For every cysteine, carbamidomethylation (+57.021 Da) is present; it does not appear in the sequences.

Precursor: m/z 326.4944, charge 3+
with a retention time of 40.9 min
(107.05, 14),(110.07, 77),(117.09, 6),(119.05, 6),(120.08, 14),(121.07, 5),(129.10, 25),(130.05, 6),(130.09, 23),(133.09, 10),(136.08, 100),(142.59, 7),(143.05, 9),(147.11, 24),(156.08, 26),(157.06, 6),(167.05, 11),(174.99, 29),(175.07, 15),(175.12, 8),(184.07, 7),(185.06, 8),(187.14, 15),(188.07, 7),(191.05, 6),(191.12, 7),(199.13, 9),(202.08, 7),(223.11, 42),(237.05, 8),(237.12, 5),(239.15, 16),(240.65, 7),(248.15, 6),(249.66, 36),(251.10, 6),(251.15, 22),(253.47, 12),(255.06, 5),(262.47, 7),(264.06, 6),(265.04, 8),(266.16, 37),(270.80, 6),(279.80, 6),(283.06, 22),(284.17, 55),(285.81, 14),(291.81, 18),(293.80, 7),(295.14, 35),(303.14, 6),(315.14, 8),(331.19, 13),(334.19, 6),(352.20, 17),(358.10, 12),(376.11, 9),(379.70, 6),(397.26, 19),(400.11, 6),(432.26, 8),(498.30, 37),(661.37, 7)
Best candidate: NDSYTLHK - 98%
PTMs: none; Theoretical neutral mass: 976.4614 Da; Precursor error: -0.0 ppm; Backbone bonds with an ion: 5 of 7; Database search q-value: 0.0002; Protein: 26S proteasome regulatory subunit 8 (PSMC5, P62195); Position in protein: 118-125; Protein's organism: Homo sapiens; Observed mass: 976.461 Da
Fragment ions:
m/z 110.07: immonium H
m/z 129.10: y1-H2O
m/z 130.09: y1-NH3
m/z 136.08: immonium Y
m/z 142.59: y2 2+
m/z 147.11: y1
m/z 199.13: y3 2+
m/z 202.08: a2
m/z 223.11: SY-CO internal
m/z 240.65: y4-H2O 2+
m/z 249.66: y4 2+
m/z 251.10: SY internal
m/z 251.15: LH internal
m/z 266.16: y2-H2O
m/z 284.17: y2
m/z 331.19: y5 2+
m/z 334.19: TLH-H2O internal
m/z 352.20: TLH internal
m/z 397.26: y3
m/z 498.30: y4
m/z 661.37: y5

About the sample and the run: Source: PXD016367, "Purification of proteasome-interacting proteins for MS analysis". organism=Homo sapiens. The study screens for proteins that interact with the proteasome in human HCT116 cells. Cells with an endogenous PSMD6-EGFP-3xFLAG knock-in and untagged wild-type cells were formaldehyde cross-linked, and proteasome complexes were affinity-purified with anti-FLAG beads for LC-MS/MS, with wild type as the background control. Sample conditions: strain: HCT116; material: cells; genotype: PSMD6-EGFP-3xFLAG knock-in (homozygous); treatment: formaldehyde cross-linking 0.2%; extract: anti-FLAG pull-down, FLAG peptide elution. The protein sample was treated with trypsin for digestion. Instrument: Q Exactive (fragmentation by HCD).